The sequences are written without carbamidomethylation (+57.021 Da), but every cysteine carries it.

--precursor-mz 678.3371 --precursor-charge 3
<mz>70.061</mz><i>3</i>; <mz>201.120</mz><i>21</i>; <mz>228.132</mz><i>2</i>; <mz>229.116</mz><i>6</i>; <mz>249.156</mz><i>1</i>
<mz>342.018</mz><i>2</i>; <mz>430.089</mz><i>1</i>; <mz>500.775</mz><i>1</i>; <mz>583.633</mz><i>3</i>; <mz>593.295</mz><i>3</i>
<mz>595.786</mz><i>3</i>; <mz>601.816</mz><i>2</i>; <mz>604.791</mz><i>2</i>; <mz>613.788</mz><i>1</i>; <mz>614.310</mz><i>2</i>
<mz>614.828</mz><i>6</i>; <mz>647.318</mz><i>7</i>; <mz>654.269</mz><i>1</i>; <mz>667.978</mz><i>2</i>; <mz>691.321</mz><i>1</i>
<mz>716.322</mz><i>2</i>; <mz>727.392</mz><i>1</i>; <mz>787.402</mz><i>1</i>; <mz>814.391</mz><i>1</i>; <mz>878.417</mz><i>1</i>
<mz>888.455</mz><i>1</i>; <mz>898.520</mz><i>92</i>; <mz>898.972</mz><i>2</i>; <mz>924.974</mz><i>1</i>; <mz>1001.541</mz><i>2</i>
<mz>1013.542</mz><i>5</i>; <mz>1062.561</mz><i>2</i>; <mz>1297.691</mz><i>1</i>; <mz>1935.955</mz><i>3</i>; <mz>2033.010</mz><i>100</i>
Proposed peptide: PSFQEFGNIPNRPSLSDK 80%
Measured neutral mass: 2031.989 Da
Fragment matches: 1013.542 [y9], 1297.691 [y12 +GNI], 787.402 [y14^2+ +EF], 924.974 [y16^2+ +FQ], 1935.955 [y17 +S], 2033.010 [p]

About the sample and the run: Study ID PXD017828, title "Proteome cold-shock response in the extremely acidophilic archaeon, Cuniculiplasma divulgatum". The specimen is from Cuniculiplasma divulgatum. The sample: strain: S5 (JCM 30642T); material: cells; medium: modified DSMZ medium 88. Protease: trypsin.